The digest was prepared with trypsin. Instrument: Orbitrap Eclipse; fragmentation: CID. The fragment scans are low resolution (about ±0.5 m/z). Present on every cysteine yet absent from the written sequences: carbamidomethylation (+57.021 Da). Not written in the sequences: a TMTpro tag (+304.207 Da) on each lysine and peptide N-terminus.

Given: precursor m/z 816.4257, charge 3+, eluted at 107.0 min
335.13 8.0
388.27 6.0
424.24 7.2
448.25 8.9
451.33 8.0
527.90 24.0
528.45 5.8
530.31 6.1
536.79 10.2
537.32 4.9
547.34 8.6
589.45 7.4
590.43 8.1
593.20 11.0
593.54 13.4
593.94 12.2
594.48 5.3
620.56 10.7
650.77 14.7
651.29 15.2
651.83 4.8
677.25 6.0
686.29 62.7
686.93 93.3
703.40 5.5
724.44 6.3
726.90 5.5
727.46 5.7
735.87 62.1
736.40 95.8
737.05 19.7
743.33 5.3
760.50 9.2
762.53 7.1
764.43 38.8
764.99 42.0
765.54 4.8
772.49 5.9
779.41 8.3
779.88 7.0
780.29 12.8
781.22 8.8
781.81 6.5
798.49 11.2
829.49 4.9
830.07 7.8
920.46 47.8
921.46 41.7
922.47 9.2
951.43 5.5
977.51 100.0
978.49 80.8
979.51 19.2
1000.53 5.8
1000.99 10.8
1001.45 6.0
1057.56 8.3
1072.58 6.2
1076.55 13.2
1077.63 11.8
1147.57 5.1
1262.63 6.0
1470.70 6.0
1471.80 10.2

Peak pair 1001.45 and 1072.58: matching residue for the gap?
The two peaks differ by 71.13; this matches alanine (A), residue mass 71.04.

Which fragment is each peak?
y2 +CR 335.13, y3 +L 448.25, y4 +V 547.34, y7 +PFE 920.46, y8 +G 977.51, y9 +V 1076.55, y10 +A 1147.57, y11 +D 1262.63, b6 1001.45, b7 +A 1072.58, b7++ 536.79, b8++ +L 593.54, b9++ +D 651.29, b10++ +A 686.29, b11 +V 1470.70, b11++ 735.87, b12++ +G 764.43, b16++ 1000.99, b17++ +L 1057.56, b11-H2O++ 726.90

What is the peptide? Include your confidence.
1) LYDGFTALDAVGPFEVLCR	very strong, 99%

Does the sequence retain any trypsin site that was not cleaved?
None.

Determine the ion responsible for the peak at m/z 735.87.
mz=735.87; ion=b11++; description=the first 11 residues (LYDGFTALDAV), charge 2+